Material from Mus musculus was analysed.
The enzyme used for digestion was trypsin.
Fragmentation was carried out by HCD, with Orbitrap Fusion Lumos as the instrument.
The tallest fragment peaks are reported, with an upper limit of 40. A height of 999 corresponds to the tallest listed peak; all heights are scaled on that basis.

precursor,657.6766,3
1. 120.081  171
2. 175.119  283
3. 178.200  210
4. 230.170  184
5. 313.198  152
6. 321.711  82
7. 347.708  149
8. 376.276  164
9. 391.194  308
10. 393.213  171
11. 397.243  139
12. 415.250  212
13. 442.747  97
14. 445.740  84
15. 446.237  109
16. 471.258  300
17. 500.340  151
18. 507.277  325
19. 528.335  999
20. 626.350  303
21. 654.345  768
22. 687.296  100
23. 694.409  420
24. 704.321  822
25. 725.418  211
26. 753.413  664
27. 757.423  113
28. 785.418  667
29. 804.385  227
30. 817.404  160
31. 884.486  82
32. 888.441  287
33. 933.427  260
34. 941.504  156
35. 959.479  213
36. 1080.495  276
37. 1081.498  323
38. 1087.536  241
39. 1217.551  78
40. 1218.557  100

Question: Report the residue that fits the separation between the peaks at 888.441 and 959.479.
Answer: The residue mass of alanine (A) is 71.037, which matches the gap of 71.038.

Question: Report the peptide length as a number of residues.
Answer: It has 17 residues.

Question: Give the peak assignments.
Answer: 175.12 y1 +R | 391.19 y3 +SE | 704.32 y6 +PTD | 817.40 y7 +L | 888.44 y8 +A | 959.48 y9 +A | 1087.54 y11 +GA | 415.25 b2 +[+229.1629]-AN | 528.34 b3 +L | 785.42 b5 +PC[+57.0215] | 884.49 b6 +V | 941.50 b7 +G | 687.30 y6-NH3 | 397.24 b2-H2O | 500.34 a3 | 757.42 a5 | 230.17 intact tag

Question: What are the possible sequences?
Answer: [+229.1629]-ANLPC[+57.0215]VGAAALPTDSER
How sure: firm, 99%
Next best: none close
Likely co-fragmented peptide: [+229.1629]-GYGFVHFETQEAAER (3+, m/z 657.32): 446.24 y4 | 507.28 b3 | 654.35 b4 | 753.41 b5 | 804.39 y7 | 933.43 y8 | 1080.50 y9 | 1217.55 y10